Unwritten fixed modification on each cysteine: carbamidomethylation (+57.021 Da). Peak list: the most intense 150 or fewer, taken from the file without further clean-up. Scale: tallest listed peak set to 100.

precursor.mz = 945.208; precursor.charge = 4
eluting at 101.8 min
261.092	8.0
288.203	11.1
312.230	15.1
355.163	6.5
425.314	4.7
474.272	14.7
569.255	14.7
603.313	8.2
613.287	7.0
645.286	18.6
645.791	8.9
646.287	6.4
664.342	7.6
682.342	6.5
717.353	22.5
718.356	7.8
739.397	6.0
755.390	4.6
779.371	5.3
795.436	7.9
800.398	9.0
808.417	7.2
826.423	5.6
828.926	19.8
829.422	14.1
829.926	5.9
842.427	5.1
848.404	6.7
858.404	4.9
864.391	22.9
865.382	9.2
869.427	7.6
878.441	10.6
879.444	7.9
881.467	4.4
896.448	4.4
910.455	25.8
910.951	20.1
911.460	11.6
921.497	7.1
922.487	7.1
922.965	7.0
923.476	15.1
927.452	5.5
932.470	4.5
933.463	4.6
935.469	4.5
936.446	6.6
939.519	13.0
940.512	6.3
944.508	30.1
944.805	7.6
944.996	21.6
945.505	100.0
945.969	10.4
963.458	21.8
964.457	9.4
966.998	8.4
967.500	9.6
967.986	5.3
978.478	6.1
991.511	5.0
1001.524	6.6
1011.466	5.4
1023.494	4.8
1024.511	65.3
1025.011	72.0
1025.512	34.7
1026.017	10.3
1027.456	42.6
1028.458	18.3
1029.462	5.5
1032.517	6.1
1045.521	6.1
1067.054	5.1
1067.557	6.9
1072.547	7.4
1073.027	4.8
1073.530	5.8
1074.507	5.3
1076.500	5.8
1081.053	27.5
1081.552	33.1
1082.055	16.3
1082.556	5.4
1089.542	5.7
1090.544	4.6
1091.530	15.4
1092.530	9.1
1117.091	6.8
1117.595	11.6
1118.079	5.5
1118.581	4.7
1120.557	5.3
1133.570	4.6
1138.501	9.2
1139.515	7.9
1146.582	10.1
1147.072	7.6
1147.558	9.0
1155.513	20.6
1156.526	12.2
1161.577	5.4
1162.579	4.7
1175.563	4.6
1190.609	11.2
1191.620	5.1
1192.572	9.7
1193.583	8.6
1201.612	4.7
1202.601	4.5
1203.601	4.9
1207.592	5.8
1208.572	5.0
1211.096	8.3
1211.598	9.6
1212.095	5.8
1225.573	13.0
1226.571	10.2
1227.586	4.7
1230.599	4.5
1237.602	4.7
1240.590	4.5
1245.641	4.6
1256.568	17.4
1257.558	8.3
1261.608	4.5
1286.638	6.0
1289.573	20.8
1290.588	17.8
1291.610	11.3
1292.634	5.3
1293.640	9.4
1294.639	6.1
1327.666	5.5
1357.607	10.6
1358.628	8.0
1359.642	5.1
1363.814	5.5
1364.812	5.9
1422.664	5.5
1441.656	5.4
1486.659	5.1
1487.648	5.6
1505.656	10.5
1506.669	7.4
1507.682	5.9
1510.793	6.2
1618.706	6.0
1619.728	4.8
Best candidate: FAEKEELMLVHSLEYIDLMETTQYM(ox)NEGELR
Match confidence: firm, 98%
Modified residues: oxidation on M25 | Molecular formula: C165H257N39O56S3 | Share of listed intensity explained: 51% | Protein: Protein deacetylase HDAC6 (HDAC6, Q9UBN7) | Residues: 135-165 | Neutral mass: 3776.803 Da | Residues whose order the peaks leave open: F1-M8, S12-E14, G28-E29, L30-R31
Fragment assignments:
y2: 288.203
y4: 474.272
y5: 603.313
y6: 717.353
y7: 864.391
y8: 1027.456
y9: 1155.513
y10: 1256.568
y11: 1357.607
y12: 1486.659
b8: 978.478
b9: 1091.530
b10: 1190.609
b11: 1327.666
b11²⁺: 664.342
b14²⁺: 828.926
b15²⁺: 910.455
b16²⁺: 966.998
b17²⁺: 1024.511
b18²⁺: 1081.053
b19²⁺: 1146.582
b20²⁺: 1211.096
b21²⁺: 1261.608
y7-CH4SO: 800.398
y8-CH4SO: 963.458
y9-NH3: 1138.501
y9-H2O²⁺: 569.255
y10-CH4SO: 1192.572
y12-CH4SO: 1422.664
b9-NH3: 1074.507
b13-NH3: 1510.793
b13-H2O²⁺: 755.390
b18-NH3²⁺: 1072.547
int. ME: 261.092
y6+i: 718.356
b14²⁺+i: 829.422
b14²⁺+2i: 829.926
b15²⁺+i: 910.951
b15²⁺+2i: 911.460
y8-CH4SO+i: 964.457
b16²⁺+i: 967.500
b17²⁺+i: 1025.011
b17²⁺+2i: 1025.512
b17²⁺+3i: 1026.017
y8+i: 1028.458
y8+2i: 1029.462
b18²⁺+i: 1081.552
b18²⁺+2i: 1082.055
b18²⁺+3i: 1082.556
b9+i: 1092.530
y9+i: 1156.526
b10+i: 1191.620
y10-CH4SO+i: 1193.583
b20²⁺+i: 1211.598
b20²⁺+2i: 1212.095

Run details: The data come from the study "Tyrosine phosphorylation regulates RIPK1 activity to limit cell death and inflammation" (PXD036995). The sample was prepared from Homo sapiens. The sample: strain: HEK293T; material: cells; genotype: overexpression of Flag-tagged human RIPK1; treatment: anti-Flag pull-down of Flag-RIPK1; extract: anti-Flag immunoprecipitate, in-gel tryptic digest. The proteins had been digested by trypsin. Acquired on Orbitrap Fusion with HCD.